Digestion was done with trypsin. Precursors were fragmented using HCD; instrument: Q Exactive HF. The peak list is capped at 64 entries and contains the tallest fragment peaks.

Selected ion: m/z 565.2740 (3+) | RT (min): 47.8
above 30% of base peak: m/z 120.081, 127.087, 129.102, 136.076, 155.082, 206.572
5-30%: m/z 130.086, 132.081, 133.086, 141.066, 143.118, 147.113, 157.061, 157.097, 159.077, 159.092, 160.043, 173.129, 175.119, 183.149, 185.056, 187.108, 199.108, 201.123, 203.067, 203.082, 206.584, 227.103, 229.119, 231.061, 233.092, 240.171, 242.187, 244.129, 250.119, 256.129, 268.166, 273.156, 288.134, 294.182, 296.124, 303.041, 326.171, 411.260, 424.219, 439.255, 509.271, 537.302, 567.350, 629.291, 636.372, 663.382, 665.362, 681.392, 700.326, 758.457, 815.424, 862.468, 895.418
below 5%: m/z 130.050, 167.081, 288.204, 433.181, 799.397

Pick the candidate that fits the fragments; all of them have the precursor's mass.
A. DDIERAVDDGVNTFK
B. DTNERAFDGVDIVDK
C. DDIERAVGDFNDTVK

DDIERAVDDGVNTFK, choice A.

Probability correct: 99%
Fragment annotation:
mz,ion
129.102,y1-18
120.081,imm. F
147.113,y1
231.061,b2
203.067,a2
130.086,y1-17
665.362,y6
700.326,b6
294.182,y2
509.271,y4
895.418,y8
629.291,b5
799.397,b7